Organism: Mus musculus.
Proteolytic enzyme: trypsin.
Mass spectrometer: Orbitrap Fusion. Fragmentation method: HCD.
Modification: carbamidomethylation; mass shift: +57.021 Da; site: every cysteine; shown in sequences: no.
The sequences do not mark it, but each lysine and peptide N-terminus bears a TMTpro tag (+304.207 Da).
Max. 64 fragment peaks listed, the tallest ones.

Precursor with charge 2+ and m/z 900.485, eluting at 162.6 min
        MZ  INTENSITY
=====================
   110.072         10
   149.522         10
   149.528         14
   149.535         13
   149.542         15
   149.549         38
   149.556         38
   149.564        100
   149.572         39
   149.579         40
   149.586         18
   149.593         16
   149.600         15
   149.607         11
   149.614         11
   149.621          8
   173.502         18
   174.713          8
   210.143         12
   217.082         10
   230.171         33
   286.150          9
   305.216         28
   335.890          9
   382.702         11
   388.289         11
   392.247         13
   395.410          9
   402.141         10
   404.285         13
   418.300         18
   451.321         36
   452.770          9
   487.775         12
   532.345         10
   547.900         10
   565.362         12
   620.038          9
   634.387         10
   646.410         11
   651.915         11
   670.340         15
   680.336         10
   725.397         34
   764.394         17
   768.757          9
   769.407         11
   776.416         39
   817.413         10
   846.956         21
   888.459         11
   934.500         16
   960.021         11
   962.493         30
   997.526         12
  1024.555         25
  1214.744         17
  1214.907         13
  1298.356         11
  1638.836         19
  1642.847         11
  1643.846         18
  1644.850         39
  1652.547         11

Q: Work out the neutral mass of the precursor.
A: It comes to 1798.955 Da, via (m/z − 1.00728) × 2.

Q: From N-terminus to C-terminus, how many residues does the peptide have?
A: Number of residues: 9.

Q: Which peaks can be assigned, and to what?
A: 305.216 = cleaved tag, 418.300 = b1, 451.321 = y1, 532.345 = b2, 565.362 = y2, 725.397 = y3, 776.416 = b4, 934.500 = a5, 962.493 = b5, 1024.555 = y5

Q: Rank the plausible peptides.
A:
* INEDWLCNK (99%)